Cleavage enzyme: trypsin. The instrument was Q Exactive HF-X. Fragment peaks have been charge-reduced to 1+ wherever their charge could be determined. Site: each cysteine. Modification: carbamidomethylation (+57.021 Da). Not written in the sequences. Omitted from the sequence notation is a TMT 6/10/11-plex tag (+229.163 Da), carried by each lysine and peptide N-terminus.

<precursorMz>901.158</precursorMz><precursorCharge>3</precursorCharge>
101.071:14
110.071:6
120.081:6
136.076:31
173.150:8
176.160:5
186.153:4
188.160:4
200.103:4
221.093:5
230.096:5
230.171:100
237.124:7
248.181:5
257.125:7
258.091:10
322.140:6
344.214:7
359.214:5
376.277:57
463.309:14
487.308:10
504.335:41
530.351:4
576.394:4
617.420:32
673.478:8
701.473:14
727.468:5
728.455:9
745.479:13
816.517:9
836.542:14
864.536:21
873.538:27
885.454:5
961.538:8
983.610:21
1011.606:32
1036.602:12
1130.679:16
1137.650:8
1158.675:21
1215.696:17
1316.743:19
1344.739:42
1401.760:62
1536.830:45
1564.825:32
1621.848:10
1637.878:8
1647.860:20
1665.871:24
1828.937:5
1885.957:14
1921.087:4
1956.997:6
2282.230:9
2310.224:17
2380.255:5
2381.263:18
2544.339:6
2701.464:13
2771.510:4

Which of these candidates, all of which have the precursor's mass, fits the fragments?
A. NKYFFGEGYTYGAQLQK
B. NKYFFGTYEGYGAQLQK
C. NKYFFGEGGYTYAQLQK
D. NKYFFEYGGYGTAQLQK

It is A, NKYFFGEGYTYGAQLQK.

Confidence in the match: 0.99
Annotated peaks: 101.071 -> Q immonium | 120.081 -> F immonium | 136.076 -> Y immonium | 200.103 -> int(AQ) | 221.093 -> int(GY) | 230.171 -> cleaved tag | 257.125 -> int(GAQ) | 322.140 -> int(GYT) | 344.214 -> b1 | 376.277 -> y1 | 487.308 -> y2-NH3 | 504.335 -> y2 | 617.420 -> y3 | 673.478 -> a2 | 701.473 -> b2 | 727.468 -> y4-H2O | 728.455 -> y4-NH3 | 745.479 -> y4 | 816.517 -> y5 | 836.542 -> a3 | 864.536 -> b3 | 873.538 -> y6 | 983.610 -> a4 | 1011.606 -> b4 | 1036.602 -> y7 | 1130.679 -> a5 | 1137.650 -> y8 | 1158.675 -> b5 | 1215.696 -> b6 | 1316.743 -> a7 | 1344.739 -> b7 | 1401.760 -> b8 | 1536.830 -> a9 | 1564.825 -> b9 | 1637.878 -> a10 | 1647.860 -> b10-H2O | 1665.871 -> b10 | 1828.937 -> b11 | 1885.957 -> b12 | 1956.997 -> b13 | 2701.464 -> precursor